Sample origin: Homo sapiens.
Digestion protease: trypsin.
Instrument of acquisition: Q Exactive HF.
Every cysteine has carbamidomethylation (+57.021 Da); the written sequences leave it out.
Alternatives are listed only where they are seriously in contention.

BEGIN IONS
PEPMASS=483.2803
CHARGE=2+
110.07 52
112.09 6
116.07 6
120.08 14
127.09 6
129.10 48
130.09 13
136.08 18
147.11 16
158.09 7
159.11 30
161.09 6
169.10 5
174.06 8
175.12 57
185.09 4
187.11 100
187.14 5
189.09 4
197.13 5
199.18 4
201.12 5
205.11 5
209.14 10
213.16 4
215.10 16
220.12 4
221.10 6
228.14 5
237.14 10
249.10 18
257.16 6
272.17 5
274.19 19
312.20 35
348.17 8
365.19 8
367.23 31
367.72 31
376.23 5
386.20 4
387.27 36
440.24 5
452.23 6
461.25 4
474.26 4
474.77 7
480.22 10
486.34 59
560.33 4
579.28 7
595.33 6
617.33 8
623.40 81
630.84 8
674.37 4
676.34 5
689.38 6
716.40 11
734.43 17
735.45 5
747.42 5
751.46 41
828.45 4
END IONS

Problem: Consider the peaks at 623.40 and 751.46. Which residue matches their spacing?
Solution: The match is glutamine (Q): gap 128.06, residue mass 128.06.

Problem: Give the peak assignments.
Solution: 110.07 is imm(H), 112.09 is imm(R-NH3), 158.09 is y1-NH3, 175.12 is y1, 187.11 is a2, 209.14 is int(HV-CO), 213.16 is int(VI), 215.10 is b2, 228.14 is int(VQ), 237.14 is int(HV), 257.16 is y2-NH3, 274.19 is y2, 312.20 is y5(2+), 365.19 is int(VQH), 367.72 is y6-NH3(2+), 376.23 is y6(2+), 387.27 is y3, 452.23 is a4, 474.77 is p-NH3(2+), 480.22 is b4, 486.34 is y4, 579.28 is b5, 623.40 is y5, 674.37 is b6-H2O, 734.43 is y6-NH3, 751.46 is y6

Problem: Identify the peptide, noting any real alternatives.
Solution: DVQHVIVR
Estimated confidence: 0.99
Alternatives: none close

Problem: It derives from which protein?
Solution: Proprotein convertase subtilisin/kexin type 5 (PCSK5, Q92824), residues 410 to 417.

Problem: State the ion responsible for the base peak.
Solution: The peak at m/z 187.11 belongs to a2, i.e. the first 2 residues (DV), charge 1+, minus CO.

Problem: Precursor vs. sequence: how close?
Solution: Theoretical m/z 483.2800; mass error +0.7 ppm.